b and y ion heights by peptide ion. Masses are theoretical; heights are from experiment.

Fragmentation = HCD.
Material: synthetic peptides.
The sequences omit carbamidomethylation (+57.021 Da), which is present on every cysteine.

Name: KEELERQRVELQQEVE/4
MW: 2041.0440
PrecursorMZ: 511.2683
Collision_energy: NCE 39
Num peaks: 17
148.060 100 y1
247.129 13 y2
258.145 2 b2
387.187 1 b3
433.233 9 b10^3
470.928 15 b11^3
513.614 40 b12^3
535.291 5 b8^2
556.301 5 b13^3
584.825 2 b9^2
629.314 2 b5
632.338 4 b15^3
649.347 23 b10^2
705.889 37 b11^2
769.918 83 b12^2
833.947 28 b13^2
898.469 15 b14^2

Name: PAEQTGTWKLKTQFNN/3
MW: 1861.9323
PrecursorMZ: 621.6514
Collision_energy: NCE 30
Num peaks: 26
133.061 100 y1
169.097 77 b2
247.104 38 y2
298.140 30 b3
394.172 15 y3
426.198 26 b4
522.231 6 y4
527.246 11 b5
556.790 13 b10^2
584.267 9 b6
620.838 8 b11^2
623.278 8 y5
668.854 9 y11^2
685.315 19 b7
719.378 9 y12^2
735.391 8 b13^2
751.373 21 y6
783.407 15 y13^2
808.925 30 b14^2
847.928 47 y14^2
864.457 30 y7
865.947 28 b15^2
871.394 11 b8
883.447 74 y15^2
992.552 11 y8
999.489 11 b9

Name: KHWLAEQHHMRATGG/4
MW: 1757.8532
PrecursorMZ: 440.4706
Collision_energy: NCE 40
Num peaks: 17
133.061 12 y2
231.127 50 y5^2
234.108 5 y3
266.161 20 b2
365.177 31 y7^2
433.706 25 y8^2
452.240 23 b3
461.247 26 y5
544.260 4 y14^3
562.257 11 y10^2
592.287 80 y6
597.775 28 y11^2
654.317 8 y12^2
729.346 100 y7
866.405 28 y8
994.464 5 y9
1194.543 2 y11

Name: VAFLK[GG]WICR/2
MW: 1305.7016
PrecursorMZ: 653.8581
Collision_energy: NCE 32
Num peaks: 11
171.113 25 b2
175.119 37 y1
318.181 36 b3
335.150 28 y2
448.234 23 y3
495.271 26 y6^2
568.805 18 y7^2
634.313 82 y4
876.451 100 y5
989.535 55 y6
1136.603 40 y7